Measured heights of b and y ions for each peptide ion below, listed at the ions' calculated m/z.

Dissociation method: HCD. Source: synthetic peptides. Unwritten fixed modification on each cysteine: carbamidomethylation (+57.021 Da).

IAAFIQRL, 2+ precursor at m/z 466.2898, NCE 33
'132.102' '7' = y1
'185.128' '45' = b2
'256.166' '12' = b3
'265.176' '1' = y4²⁺
'288.203' '4' = y2
'338.711' '2' = y5²⁺
'403.234' '3' = b4
'416.262' '23' = y3
'529.346' '39' = y4
'676.414' '40' = y5
'747.451' '100' = y6
'818.488' '69' = y7

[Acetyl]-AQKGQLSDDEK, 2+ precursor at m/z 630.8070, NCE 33
'147.113' '38' = y1
'242.114' '37' = b2
'276.155' '64' = y2
'370.208' '6' = b3
'391.182' '31' = y3
'506.209' '16' = y4
'510.254' '25' = y9²⁺
'555.289' '14' = b5
'574.283' '7' = y10²⁺
'593.241' '43' = y5
'668.373' '7' = b6
'706.325' '27' = y6
'755.405' '1' = b7
'834.384' '7' = y7
'870.432' '5' = b8
'891.405' '100' = y8
'985.458' '13' = b9
'1019.500' '28' = y9
'1114.501' '2' = b10

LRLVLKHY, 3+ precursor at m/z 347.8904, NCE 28
'182.081' '26' = y1
'192.142' '3' = b3²⁺
'270.192' '60' = b2
'280.663' '10' = y4²⁺
'319.140' '100' = y2
'330.197' '2' = y5²⁺
'383.277' '71' = b3
'430.795' '10' = b7²⁺
'447.235' '25' = y3
'464.790' '17' = y7²⁺
'482.345' '53' = b4
'560.319' '31' = y4
'595.429' '5' = b5
'659.388' '3' = y5
'723.524' '26' = b6

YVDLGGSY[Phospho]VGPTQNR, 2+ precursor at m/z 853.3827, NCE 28
'175.119' '5' = y1
'263.139' '24' = b2
'289.162' '11' = y2
'378.166' '79' = b3
'417.220' '7' = y3
'491.250' '5' = b4
'518.268' '2' = y4
'548.271' '7' = b5
'551.240' '1' = y9²⁺
'579.751' '3' = y10²⁺
'605.293' '3' = b6
'608.261' '10' = y11²⁺
'615.321' '29' = y5
'664.803' '12' = y12²⁺
'672.342' '88' = y6
'692.325' '3' = b7
'722.317' '6' = y13²⁺
'771.411' '37' = y7
'771.851' '2' = y14²⁺
'935.355' '8' = b8
'1014.440' '19' = y8
'1034.423' '7' = b9
'1091.444' '3' = b10
'1101.472' '19' = y9
'1158.494' '46' = y10
'1215.515' '100' = y11
'1328.599' '15' = y12
'1443.626' '25' = y13

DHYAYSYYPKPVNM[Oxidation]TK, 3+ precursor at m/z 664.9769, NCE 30
'147.113' '5' = y1
'248.160' '4' = y2
'253.093' '100' = b2
'353.184' '5' = y6²⁺
'395.196' '3' = y3
'416.156' '29' = b3
'417.231' '2' = y7²⁺
'465.758' '13' = y8²⁺
'487.194' '15' = b4
'509.239' '5' = y4
'547.289' '8' = y9²⁺
'608.307' '2' = y5
'628.821' '3' = y10²⁺
'650.257' '12' = b5
'672.337' '7' = y11²⁺
'705.360' '66' = y6
'737.289' '13' = b6
'753.869' '12' = y12²⁺
'789.387' '27' = y13²⁺
'833.455' '5' = y7
'870.919' '39' = y14²⁺
'900.352' '14' = b7
'930.508' '41' = y8
'1063.416' '12' = b8
'1093.571' '7' = y9
'1256.634' '2' = y10
'1343.666' '2' = y11